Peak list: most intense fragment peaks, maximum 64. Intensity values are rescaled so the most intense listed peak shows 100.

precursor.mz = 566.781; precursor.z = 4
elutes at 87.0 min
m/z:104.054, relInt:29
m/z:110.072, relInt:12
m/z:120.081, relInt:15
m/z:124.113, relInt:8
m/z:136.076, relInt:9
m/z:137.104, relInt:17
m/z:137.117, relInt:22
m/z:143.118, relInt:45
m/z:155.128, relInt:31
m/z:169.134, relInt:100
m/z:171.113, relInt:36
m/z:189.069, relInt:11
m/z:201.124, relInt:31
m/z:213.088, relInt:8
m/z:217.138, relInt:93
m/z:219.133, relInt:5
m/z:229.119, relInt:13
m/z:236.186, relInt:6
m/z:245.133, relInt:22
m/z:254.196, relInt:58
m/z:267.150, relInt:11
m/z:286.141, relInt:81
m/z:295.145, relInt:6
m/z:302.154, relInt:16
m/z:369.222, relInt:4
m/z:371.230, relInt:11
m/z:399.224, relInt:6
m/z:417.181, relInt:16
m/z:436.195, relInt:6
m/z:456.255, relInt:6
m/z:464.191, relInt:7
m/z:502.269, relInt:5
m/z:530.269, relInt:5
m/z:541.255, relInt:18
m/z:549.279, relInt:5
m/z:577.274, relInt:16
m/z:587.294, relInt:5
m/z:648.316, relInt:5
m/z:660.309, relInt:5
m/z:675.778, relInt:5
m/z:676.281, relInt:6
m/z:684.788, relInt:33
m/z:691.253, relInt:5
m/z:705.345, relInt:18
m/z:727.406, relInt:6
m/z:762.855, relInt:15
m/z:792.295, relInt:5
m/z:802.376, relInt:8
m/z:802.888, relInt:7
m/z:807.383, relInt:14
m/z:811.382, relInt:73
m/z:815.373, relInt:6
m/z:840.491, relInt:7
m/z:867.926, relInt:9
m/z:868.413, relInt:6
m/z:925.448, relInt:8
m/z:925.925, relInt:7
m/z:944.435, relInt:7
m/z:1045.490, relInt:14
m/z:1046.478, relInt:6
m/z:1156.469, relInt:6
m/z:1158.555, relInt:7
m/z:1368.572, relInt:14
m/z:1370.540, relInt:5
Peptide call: IMGLDLPDGGHLTHGYMSDVK[Label:13C(6)15N(2)]
Probability correct: 99%
Runners-up: none
Modifications: a heavy SILAC label on K21 | Explained intensity: 72% | Residues the ladder does not order: I1-M2, G15-Y16
Assignments:
immonium M 104.054
immonium H 110.072
immonium Y 136.076
y1-H2O 137.117
int. GL-CO 143.118
y1 155.128
int. GL 171.113
int. MG 189.069
int. LD-CO 201.124
int. PD 213.088
a2 217.138
int. LD 229.119
y2-H2O 236.186
b2 245.133
y2 254.196
int. GLD 286.141
b3 302.154
y3 369.222
int. GLDL 399.224
int. MGLD 417.181
y4 456.255
int. PDGGH 464.191
a5 502.269
b5 530.269
y15+++ 541.255
int. PDGGHL 577.274
y5 587.294
y11++ 648.316
y13++ 705.345
y14++ 762.855
y15-H2O++ 802.376
y7 807.383
y15++ 811.382
y16++ 867.926
y17++ 925.448
y8 944.435
y9 1045.490
b20-H2O++ 1046.478
y10 1158.555

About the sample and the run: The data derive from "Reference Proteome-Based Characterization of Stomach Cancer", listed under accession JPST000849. Derived from Homo sapiens. Conditions of this sample: strain: SNU-16; material: cells; health: stomach cancer; fraction: fraction 6. Protein digestion was performed with trypsin. Spectra were acquired by HCD fragmentation; the instrument was Q Exactive.